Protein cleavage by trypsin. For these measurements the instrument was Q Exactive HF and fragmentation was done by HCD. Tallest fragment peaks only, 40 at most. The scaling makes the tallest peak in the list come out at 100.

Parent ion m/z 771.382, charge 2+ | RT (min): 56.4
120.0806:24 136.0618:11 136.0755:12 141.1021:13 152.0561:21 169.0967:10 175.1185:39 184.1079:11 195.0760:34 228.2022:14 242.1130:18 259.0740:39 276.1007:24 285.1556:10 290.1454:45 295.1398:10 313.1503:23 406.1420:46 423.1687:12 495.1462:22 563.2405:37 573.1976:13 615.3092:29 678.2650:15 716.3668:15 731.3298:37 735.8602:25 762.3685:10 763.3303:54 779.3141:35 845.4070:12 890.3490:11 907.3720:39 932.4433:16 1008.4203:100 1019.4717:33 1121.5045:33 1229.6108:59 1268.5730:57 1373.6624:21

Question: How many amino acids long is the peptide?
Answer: Residue count: 17.

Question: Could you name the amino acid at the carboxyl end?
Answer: R, that is, arginine.

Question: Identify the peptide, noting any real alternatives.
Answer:
  APGSPLSSEGAAGEGVR (confidence 0.99)

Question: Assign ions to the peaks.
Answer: 175.1185: y_1 +R | 716.3668: y_8 | 845.4070: y_9 +E | 932.4433: y_10 +S | 1019.4717: y_11 +S | 1229.6108: y_13 +PL | 615.3092: y_13(2+) | 1373.6624: y_15 +GS | 735.8602: y_16(2+) +P | 169.0967: b_2 +AP | 313.1503: b_4 +GS | 1268.5730: b_15 | 295.1398: b_4-H2O | 141.1021: a_2 | 285.1556: a_4 | 762.3685: precursor-H2O(2+) | 242.1130: internal-PGS
Further peaks fit a co-eluting peptide: QM(+15.99)FLTQTDTGDDR/2 at m/z 772.34, with 276.1007: b_2 | 290.1454: y_2 | 423.1687: b_3 | 563.2405: y_5 | 678.2650: y_6 | 779.3141: y_7 | 907.3720: y_8 | 1008.4203: y_9 | 1121.5045: y_10